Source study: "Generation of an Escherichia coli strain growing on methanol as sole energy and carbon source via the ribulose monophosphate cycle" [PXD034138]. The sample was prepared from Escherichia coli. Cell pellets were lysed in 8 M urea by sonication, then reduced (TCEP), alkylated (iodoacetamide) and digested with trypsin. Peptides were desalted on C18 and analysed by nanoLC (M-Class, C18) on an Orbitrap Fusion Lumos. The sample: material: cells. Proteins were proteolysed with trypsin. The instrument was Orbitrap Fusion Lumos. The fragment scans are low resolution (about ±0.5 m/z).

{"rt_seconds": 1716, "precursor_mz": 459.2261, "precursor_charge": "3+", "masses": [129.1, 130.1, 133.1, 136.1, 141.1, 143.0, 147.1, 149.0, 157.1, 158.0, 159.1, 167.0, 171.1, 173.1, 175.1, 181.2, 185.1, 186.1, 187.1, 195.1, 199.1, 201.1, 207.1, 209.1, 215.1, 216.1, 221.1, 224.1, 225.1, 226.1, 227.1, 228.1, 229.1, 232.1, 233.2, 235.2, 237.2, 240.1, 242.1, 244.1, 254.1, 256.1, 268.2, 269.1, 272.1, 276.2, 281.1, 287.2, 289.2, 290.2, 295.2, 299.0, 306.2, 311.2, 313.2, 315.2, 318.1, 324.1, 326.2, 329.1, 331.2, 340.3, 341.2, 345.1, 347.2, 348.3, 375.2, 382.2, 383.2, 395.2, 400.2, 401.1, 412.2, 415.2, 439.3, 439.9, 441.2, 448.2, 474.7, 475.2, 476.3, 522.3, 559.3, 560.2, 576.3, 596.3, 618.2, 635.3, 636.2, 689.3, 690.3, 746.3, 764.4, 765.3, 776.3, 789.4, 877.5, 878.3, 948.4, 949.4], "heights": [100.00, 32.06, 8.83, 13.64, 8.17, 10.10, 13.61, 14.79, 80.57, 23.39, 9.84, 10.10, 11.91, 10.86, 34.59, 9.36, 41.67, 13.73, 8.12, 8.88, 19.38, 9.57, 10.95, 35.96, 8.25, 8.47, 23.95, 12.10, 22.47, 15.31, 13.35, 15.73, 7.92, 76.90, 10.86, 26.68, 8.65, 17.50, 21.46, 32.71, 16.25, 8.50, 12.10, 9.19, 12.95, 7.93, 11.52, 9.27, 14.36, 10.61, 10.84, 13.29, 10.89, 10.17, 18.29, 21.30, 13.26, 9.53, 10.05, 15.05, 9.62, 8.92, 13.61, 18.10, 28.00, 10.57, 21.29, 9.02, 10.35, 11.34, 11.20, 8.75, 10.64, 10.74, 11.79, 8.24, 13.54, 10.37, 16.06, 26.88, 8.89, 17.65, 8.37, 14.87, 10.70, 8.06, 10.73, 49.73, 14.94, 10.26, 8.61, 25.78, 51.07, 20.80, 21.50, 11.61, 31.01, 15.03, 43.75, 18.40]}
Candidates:
  SPSGVALEC(+57.02)KDGR (confidence 0.99)
Calculated mass: 1374.6562 Da | Precursor error: +0.2 ppm | Bond coverage: 11 of 12 | Precursor neutral mass: 1374.656 Da | Stretches of unproven order: S1-P2
Assignments: 157.1 (a2 or y1-H2O); 175.1 (y1); 185.1 (b2); 232.1 (y2); 244.1 (a3); 254.1 (b3-H2O); 272.1 (b3); 329.1 (b4); 347.2 (y3); 439.3 (y7 2+); 474.7 (y8 2+); 475.2 (y4); 476.3 (y4 isotope); 596.3 (y11 2+); 635.3 (y5); 636.2 (y5 isotope); 764.4 (y6); 765.3 (y6 isotope); 877.5 (y7); 878.3 (y7 isotope); 948.4 (y8); 949.4 (y8 isotope)